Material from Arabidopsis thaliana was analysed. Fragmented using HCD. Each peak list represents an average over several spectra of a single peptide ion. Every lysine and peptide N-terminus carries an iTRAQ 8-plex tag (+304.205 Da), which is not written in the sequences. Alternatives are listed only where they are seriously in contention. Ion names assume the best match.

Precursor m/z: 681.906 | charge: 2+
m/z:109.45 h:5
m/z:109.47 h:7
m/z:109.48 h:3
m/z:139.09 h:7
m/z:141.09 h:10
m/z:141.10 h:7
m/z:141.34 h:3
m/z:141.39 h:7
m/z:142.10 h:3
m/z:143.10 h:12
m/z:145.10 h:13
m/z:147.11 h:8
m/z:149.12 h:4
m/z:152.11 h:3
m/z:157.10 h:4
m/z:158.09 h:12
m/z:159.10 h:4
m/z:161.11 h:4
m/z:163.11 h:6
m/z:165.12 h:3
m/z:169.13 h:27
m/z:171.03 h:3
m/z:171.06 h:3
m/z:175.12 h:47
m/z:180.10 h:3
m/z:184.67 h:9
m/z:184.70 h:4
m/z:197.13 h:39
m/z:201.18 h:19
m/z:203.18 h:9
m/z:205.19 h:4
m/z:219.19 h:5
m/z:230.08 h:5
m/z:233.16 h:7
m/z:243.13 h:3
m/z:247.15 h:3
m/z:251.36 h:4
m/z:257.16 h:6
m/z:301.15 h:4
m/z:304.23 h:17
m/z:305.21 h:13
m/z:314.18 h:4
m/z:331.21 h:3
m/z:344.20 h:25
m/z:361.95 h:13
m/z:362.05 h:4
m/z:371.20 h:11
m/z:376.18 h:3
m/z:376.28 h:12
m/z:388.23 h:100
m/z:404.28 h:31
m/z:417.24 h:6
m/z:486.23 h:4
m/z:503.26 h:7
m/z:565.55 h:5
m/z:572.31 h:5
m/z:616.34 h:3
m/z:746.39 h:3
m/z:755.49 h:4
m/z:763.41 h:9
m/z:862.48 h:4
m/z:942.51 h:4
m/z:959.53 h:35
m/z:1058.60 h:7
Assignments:
- 175.12: y1
- 331.21: y3
- 388.23: y4
- 503.26: y5
- 616.34: y6
- 763.41: y7
- 862.48: y8
- 959.53: y9
- 404.28: b1
- 158.09: y1-NH3
- 257.16: y2-NH3
- 314.18: y3-NH3
- 371.20: y4-NH3
- 486.23: y5-NH3
- 746.39: y7-NH3
- 942.51: y9-NH3
- 376.28: a1
- 157.10: int(GV)
- 169.13: int(PV-CO)
- 197.13: int(PV)
- 230.08: int(DGG)
- 247.15: int(VF)
- 344.20: int(PVF)
- 376.18: int(FLD)
- 572.31: int(PVFLD)
- 305.21: cleaved tag
First choice: VPVFLDGGVR
Confidence: 99%
Modified residues: only the fixed ones
Share of listed intensity explained: 63%
Backbone bonds with an ion: 8 of 9